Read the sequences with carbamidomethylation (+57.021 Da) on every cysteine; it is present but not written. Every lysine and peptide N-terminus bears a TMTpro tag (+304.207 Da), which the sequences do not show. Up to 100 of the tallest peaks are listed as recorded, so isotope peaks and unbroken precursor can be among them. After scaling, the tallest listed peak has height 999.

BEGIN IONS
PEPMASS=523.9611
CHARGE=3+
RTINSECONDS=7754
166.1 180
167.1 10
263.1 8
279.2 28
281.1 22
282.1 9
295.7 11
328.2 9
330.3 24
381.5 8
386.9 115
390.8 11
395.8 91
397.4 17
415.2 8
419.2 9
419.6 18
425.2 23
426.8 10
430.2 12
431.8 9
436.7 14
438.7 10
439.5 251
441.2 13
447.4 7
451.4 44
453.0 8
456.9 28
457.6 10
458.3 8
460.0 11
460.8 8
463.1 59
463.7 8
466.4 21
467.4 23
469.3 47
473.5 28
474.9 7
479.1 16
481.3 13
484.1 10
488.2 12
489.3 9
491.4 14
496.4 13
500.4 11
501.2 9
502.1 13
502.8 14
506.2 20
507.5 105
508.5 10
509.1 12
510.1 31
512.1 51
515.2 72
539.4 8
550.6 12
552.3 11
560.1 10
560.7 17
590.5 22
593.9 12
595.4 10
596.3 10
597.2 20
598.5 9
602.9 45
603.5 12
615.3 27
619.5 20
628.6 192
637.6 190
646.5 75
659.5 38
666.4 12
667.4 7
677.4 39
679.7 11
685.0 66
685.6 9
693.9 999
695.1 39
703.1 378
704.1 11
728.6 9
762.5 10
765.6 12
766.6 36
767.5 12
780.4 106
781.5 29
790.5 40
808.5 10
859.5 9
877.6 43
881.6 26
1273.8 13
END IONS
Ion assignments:
166.1,y1 +F
279.2,y2 +L
467.4,y4 +TS
780.4,y7 +SPE
590.5,b3 +TLA
677.4,b4 +S
790.5,b5 +L
395.8,b5^2
877.6,b6 +S
439.5,b6^2
602.9,b9^2 +PET
646.5,b10^2 +S
703.1,b11^2 +L
659.5,b4-H2O
386.9,b5-H2O^2
637.6,b10-H2O^2
693.9,b11-H2O^2
781.5,y7 M+1
Possible peptides:
  TLASLSPETSLF, probable
Mods: only the fixed ones | Mass error: -0.5 ppm | Explained intensity: 62% | Cleavages seen: 8 of 11 | Neutral mass: 1568.861 Da | Cleavage: one end was not made by the enzyme

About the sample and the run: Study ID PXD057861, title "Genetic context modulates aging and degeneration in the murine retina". Sample origin: Mus musculus. Conditions of this sample: material: retina; mixed conditions: nine mouse strains at 4, 12 and 18 months, both sexes, plus pooled carrier channel. The proteins underwent trypsin digestion. Acquisition details: instrument Orbitrap Eclipse, fragmentation CID. Low-resolution MS/MS; allow 0.5 m/z on fragment masses.